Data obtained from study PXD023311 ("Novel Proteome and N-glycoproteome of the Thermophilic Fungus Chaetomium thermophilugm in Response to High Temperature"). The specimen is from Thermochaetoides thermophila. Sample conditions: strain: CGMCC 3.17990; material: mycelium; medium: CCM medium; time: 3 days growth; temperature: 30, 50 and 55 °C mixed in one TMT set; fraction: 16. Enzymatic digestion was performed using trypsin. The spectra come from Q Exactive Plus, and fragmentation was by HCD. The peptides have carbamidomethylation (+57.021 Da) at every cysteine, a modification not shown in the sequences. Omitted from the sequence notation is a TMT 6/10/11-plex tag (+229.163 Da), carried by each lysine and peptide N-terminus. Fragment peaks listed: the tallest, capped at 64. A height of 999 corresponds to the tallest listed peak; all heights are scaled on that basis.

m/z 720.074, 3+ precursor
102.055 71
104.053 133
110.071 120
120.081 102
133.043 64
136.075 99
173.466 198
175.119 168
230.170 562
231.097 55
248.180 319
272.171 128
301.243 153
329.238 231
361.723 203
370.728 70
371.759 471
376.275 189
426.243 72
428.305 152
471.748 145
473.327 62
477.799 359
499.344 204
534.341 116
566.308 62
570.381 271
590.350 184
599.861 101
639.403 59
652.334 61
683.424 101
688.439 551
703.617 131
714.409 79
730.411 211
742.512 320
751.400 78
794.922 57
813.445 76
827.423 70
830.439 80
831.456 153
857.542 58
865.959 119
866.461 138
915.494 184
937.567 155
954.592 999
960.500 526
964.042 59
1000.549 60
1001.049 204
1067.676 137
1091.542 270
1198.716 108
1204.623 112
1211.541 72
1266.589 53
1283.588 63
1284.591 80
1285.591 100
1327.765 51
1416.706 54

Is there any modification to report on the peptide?
None to report.

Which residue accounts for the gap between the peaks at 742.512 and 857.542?
With a residue mass of 115.027, aspartate (D) matches the gap of 115.030.

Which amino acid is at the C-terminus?
It is arginine (R).

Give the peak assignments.
y6	954.592
tag ion	230.170
b7	960.500
y4^2+	371.759
y6^2+	477.799
y4	742.512
b4	570.381
b8	1091.542
b1	329.238
b5	730.411
b3	499.344
y14^2+	915.494
y1	175.119
y6-17	937.567
a1	301.243
b6	831.456
b2	428.305
y13^2+ 13C	866.461
y7	1067.676
immonium M	104.053
y2	272.171
y13^2+	865.959
y7^2+	534.341
b9	1204.623
y8	1198.716
y8^2+	599.861
int PDLK	683.424
y12^2+	830.439
b6-18	813.445
immonium E	102.055
immonium C(cam)	133.043
y5	857.542
y11^2+	794.922
int TE	231.097
b11	1416.706
y9	1327.765

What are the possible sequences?
VVAACTEMLPDLKPR
Assignment confidence: 99%

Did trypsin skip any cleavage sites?
The peptide contains none.

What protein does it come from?
Queuine tRNA-ribosyltransferase catalytic subunit 1 (CTHT_0038050, G0S897, Chaetomium thermophilum), residues 580 to 594.